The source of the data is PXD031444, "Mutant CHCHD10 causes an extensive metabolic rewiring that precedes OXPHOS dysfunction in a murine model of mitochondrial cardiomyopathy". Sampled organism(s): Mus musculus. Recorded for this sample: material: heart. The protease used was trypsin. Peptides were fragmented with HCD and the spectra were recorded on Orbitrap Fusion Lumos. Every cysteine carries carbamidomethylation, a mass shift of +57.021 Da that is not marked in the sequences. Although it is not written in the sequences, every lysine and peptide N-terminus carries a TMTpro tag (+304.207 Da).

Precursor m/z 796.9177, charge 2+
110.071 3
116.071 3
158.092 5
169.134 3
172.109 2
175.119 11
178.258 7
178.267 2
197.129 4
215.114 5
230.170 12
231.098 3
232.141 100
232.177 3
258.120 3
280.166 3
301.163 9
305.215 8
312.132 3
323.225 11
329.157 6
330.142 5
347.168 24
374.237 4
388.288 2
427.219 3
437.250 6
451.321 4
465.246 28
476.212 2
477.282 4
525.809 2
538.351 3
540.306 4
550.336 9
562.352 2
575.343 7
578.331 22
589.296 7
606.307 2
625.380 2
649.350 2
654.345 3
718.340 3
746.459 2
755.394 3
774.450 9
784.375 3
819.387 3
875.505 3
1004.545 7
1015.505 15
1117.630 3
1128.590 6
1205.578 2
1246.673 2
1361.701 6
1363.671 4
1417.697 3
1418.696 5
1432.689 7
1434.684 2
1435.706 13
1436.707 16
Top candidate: CLPVTELEN[+0.9840]GR, probability 0.99
Formula: C61[13C]7H114N16[15N]2O23S; Theoretical neutral mass: 1591.8200 Da; Backbone bonds with an ion: 9 of 10; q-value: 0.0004; Source protein: Complement factor H (Cfh, P06909); Residues whose order the peaks leave open: P3-V4
Identified fragments: y1 at 175.119, y2 at 232.141, y3 at 347.168, y4 at 476.212, y5 at 589.296, y6 at 718.340, y7 at 819.387, y9 at 1015.505, y10 at 1128.590, b1 at 465.246, b2 at 578.331, b4 at 774.450, b5 at 875.505, b6 at 1004.545, b7 at 1117.630, b8 at 1246.673, b9 at 1361.701, y1-NH3 at 158.092, y2-NH3 at 215.114, y3-H2O at 329.157, y3-NH3 at 330.142, a1 at 437.250, a2 at 550.336, a4 at 746.459, internal PV-CO at 169.134, internal PV at 197.129, internal TE at 231.098, internal PVTE at 427.219, internal PVTEL at 540.306, tag ion at 305.215